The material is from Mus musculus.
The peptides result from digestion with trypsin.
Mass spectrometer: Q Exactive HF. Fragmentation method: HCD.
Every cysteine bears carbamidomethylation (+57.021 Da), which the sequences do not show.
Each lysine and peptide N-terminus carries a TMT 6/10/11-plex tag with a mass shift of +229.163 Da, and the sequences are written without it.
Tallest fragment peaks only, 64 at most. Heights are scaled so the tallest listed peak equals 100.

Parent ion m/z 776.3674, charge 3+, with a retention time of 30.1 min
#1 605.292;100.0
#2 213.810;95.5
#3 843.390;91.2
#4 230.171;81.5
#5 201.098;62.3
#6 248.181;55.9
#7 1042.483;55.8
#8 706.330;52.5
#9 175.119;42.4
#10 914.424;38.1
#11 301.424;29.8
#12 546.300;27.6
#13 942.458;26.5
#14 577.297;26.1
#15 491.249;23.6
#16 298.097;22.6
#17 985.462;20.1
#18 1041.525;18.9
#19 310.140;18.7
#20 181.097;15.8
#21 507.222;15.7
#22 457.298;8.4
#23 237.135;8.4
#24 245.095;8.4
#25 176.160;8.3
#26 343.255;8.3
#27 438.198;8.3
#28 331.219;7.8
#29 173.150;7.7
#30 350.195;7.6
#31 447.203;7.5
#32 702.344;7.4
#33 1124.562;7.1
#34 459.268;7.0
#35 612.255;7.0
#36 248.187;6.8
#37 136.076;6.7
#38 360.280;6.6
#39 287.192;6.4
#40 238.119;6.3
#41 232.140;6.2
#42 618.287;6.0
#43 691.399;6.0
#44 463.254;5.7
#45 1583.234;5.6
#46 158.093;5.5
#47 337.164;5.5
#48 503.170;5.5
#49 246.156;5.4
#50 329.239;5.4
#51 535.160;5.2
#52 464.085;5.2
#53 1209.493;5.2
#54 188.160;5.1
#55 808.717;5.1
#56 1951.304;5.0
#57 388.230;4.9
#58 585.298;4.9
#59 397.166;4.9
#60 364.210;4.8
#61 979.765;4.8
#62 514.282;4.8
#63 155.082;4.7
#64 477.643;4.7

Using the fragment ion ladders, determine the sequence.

Converting the precursor at m/z 776.3674 (3+) to neutral mass gives 2326.080 Da.

Reading the y ions from the C-terminus, with water plus a proton (19.018) as the start:
y1 175.119: +156.101 = R
y2 232.140: +57.021 = G
y? 388.230: +156.090 = a mass that would fit R, or G + V
y? 459.268: +71.038 = A
y? 546.300: +87.032 = S
y? 706.330: +160.030 = C(+57.02)
y? 843.390: +137.060 = H
y? 942.458: +99.068 = V
y? 1041.525: +99.067 = V
Last y -> MH+ (whole peptide): 1285.56 = a gap, left open

From the N-terminus, the b series, with one proton (1.007) as its origin:
b1 331.219: +330.212 = T with the terminal +229.16
b2 491.249: +160.030 = C(+57.02)
b3 605.292: +114.043 = N
b4 702.344: +97.052 = P
b6 914.424: +212.080 = a mass that would fit D + P
b7 985.462: +71.038 = A
b8 1042.483: +57.021 = G

Given the precursor mass, the b ion at 1042.483 and the y ion at 1041.525 break bonds that are 244.09 apart: a mass that would fit D + E, or M(+15.99) + P

Reading, N- to C-terminus: TCNP[gap 212.080]AG[gap 244.09]VVHCSA[gap 156.090]GR (unresolved stretches are given as masses).

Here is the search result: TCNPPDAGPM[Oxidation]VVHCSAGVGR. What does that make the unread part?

212.080: PD, 212.080 by calculation
244.09: PM[Oxidation], 244.088 by calculation
156.090: GV, 156.090 by calculation
The whole peptide comes to 2326.082 Da, against 2326.080 measured.

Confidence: very high, 99%
Fragment annotation:
- 155.08: internal GP
- 158.09: y1-NH3+
- 175.12: y1+
- 230.17: intact tag
- 232.14: y2+
- 237.14: internal VH
- 245.10: internal PM[Oxidation]
- 298.10: internal HC
- 310.14: internal PPD
- 331.22: b1+
- 388.23: y4+
- 397.17: internal VHC
- 438.20: internal PPDAG
- 459.27: y5+
- 463.25: a2+
- 491.25: b2+
- 546.30: y6+
- 577.30: a3+
- 605.29: b3+
- 702.34: b4+
- 706.33: y7+
- 843.39: y8+
- 914.42: b6+
- 942.46: y9+
- 985.46: b7+
- 1041.53: y10+
- 1042.48: b8+
- 1124.56: y11-CH4SO+